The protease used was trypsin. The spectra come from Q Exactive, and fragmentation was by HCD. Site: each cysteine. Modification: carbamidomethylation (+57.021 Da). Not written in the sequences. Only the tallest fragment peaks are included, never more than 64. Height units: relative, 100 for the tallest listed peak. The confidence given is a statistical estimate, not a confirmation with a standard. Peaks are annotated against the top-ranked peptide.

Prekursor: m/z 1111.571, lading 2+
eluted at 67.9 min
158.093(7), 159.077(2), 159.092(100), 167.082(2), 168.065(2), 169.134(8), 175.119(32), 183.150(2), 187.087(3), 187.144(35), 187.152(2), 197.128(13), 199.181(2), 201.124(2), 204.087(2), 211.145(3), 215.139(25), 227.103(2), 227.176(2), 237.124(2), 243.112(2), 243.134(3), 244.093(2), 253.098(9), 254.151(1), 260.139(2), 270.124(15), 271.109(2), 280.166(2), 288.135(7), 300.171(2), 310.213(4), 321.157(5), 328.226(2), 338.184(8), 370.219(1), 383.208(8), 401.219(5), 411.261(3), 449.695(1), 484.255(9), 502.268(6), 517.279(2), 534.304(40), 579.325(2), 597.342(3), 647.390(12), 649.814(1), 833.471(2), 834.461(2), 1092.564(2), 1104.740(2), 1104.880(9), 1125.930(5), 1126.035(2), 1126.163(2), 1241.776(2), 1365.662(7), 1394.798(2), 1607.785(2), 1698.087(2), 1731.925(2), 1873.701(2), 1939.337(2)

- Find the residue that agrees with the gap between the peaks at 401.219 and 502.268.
  The peaks are 101.049 apart, matching threonine (T) with residue mass 101.048.

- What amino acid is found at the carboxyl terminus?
  The residue is arginine (R).

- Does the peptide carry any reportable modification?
  The answer is no.

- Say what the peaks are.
  175.12: y1 +R | 338.18: y2 +Y | 534.30: y4 +PV | 647.39: y5 +L | 833.47: y6 +W | 1092.56: y8 +QM | 1365.66: y11 +GTD | 1607.79: y13 +LE | 215.14: b2 +TL | 401.22: b3 +W | 502.27: b4 +T | 158.09: y1-NH3 | 321.16: y2-NH3 | 517.28: y4-NH3 | 197.13: b2-H2O | 383.21: b3-H2O | 484.26: b4-H2O | 597.34: b5-H2O | 187.14: a2 | 159.08: internal GT | 183.15: internal LP-CO | 199.18: internal IL-CO | 211.15: internal LP | 227.18: internal IL | 243.13: internal LE | 244.09: internal DQ | 260.14: internal WT-CO | 270.12: internal WT-H2O | 288.14: internal WT | 300.17: internal LW | 310.21: internal LPV | 328.23: internal TIL | 159.09: W immonium

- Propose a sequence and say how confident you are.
  TLWTILEGTDQMWLPVYR (confident, 99%)

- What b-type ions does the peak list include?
  b2, b3 and b4.

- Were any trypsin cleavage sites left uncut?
  Missed sites: 0.

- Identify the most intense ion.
  For m/z 159.092, the assignment is W immonium: the immonium ion of tryptophan.